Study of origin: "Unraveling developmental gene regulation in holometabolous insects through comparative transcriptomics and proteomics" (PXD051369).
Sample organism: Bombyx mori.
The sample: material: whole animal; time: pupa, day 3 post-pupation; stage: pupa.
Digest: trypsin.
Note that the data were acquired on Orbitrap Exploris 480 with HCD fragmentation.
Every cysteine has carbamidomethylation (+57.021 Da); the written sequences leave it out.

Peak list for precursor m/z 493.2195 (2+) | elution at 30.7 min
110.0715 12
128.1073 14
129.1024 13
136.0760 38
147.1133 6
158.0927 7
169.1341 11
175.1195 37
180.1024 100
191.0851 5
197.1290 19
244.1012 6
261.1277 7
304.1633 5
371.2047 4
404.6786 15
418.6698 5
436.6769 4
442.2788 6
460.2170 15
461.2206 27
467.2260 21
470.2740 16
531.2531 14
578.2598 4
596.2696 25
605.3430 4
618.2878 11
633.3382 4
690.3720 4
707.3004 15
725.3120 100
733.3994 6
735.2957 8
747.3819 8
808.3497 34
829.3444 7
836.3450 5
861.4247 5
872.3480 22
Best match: LM(+15.99)EEYER, probability 0.99
Modified residues: oxidation on M2; Elemental formula: C41H64N10O16S; Calculated mass: 984.4222 Da; Error: +2.2 ppm; Measured neutral mass: 984.424 Da; Residues whose order the peaks leave open: none
Fragment matches: 175.1195 [y1 +R], 304.1633 [y2 +E], 467.2260 [y3 +Y], 596.2696 [y4 +E], 725.3120 [y5 +E], 872.3480 [y6 +M(+15.99)], 436.6769 [y6++], 261.1277 [b2 +LM(+15.99)], 158.0927 [y1-NH3], 578.2598 [y4-H2O], 707.3004 [y5-H2O], 808.3497 [y6-CH4SO], 404.6786 [y6-CH4SO++], 197.1290 [b2-CH4SO], 461.2206 [precursor-CH4SO++], 136.0760 [imm Y]